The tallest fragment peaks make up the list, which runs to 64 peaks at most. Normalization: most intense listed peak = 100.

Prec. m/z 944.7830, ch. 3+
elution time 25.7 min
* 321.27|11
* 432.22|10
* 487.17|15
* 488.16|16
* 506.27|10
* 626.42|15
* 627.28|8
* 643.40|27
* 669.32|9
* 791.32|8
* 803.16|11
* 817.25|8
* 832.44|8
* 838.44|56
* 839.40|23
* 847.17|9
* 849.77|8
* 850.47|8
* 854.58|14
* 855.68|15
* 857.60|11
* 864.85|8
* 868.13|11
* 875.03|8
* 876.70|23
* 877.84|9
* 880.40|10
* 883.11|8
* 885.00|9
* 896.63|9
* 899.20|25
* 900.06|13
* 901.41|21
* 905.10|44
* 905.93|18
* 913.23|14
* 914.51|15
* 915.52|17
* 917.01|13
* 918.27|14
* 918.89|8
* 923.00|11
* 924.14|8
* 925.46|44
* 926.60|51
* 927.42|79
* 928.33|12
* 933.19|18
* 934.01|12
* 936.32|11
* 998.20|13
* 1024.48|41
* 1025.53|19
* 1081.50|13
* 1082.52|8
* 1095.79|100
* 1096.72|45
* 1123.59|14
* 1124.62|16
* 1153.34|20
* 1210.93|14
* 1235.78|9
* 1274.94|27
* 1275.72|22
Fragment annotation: 432.22 y4, 626.42 y6, 838.44 y8, 925.46 y9, 1024.48 y10, 1123.59 y11, 876.70 y16++, 1095.79 y20++, 1153.34 y21++, 1210.93 y22++, 1274.94 y23++, 850.47 y23+++, 643.40 b5, 854.58 b7, 1081.50 b9, 855.68 b14++, 905.10 b15++, 998.20 b17++, 839.40 y8 M+1, 1025.53 y10 M+1, 1082.52 b9 M+1
Sequences that fit:
- HFKDDPNINPEEC[Propionamide]VVVSPDHGGVTR - fair
Precursor neutral mass: 2831.327 Da

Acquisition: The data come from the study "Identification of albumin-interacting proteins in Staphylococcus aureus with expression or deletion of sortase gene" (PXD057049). Organism of origin: Staphylococcus aureus. Protein cleavage by trypsin. Instrument: LTQ Orbitrap Elite, CID. Fragment masses are of low resolution, good to about 0.5 m/z.